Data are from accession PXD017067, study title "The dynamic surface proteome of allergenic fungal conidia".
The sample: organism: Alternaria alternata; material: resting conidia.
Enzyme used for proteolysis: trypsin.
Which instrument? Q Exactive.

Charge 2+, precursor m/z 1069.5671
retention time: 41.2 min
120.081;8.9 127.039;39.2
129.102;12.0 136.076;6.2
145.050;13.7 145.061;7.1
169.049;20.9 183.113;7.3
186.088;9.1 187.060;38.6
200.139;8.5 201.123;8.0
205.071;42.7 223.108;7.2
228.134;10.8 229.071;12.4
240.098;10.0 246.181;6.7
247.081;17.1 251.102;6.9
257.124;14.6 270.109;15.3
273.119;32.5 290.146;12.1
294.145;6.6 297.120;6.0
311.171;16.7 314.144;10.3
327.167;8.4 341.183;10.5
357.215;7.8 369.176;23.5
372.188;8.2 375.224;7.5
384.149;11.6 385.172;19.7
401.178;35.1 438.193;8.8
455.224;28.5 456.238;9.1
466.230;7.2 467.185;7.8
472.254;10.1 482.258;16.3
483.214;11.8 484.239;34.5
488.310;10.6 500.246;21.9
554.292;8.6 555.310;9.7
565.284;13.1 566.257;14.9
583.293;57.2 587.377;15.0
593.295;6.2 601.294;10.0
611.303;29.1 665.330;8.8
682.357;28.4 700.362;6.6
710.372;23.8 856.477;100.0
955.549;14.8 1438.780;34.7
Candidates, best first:
1. SGQQVTVPSAEVVPGDVIEVK [high, 99%]
Mods: none
Molecular formula: C93H156N24O33
Calculated monoisotopic mass: 2137.1267 Da
Error: -3.3 ppm
Explained intensity: 48%
Cleavages seen: 12 of 20
Observed mass: 2137.120 Da
Stretches of unproven order: S1-G2, P8-V12, P14-D16, V20-K21
Peak assignments: y2 at 246.181, y3 at 375.224, y4 at 488.310, y5 at 587.377, y8 at 856.477, y9 at 955.549, y14 at 1438.780, b2 at 145.061, b3 at 273.119, b4 at 401.178, b5 at 500.246, b6 at 601.294, b7 at 700.362, y1-H2O at 129.102, y3-H2O at 357.215, b4-NH3 at 384.149, b7-H2O at 682.357, a5 at 472.254, internal PGD at 270.109, internal GQQ at 314.144, internal VPGD at 369.176, internal PSAE at 385.172, internal PGDVI at 482.258, internal PSAEV at 484.239, internal PGDVIE at 611.303